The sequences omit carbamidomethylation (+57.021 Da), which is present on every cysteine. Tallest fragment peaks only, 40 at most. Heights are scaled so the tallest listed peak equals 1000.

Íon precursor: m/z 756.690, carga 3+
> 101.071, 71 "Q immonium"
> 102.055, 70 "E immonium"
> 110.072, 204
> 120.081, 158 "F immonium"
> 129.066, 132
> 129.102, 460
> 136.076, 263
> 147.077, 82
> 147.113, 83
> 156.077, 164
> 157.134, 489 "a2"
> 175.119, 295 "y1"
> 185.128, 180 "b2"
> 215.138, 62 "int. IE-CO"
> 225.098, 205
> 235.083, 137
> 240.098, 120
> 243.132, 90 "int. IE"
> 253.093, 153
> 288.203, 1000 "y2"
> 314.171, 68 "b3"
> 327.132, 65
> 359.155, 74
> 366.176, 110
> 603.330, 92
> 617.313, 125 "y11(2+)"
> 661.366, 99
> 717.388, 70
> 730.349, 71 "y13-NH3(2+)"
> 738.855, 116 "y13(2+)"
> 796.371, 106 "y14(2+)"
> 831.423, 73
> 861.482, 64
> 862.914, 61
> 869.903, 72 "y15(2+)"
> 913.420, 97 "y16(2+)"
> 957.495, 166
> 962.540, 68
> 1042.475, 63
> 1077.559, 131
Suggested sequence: AIEQSFDQDESGNRTSVDLR at M+1
Match confidence: 0.90
Modifications: none; Molecular formula: C92H147N29O38; Theoretical neutral mass: 2266.0462 Da; Explained intensity: 49%; Bond coverage: 9 of 19; Taxon: Homo sapiens; Precursor neutral mass: 2267.048 Da (M+1 peak); Residues the ladder does not order: A1-I2, Q8-D9, E10-D18

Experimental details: Material from Homo sapiens was analysed. Conditions of this sample: material: primary fibroblasts; treatment: interleukin 1-beta; extract: cytoplasmic fraction; method: Q Exactive, data-dependent, label-free. Enzyme used for proteolysis: trypsin. Precursors were fragmented using HCD.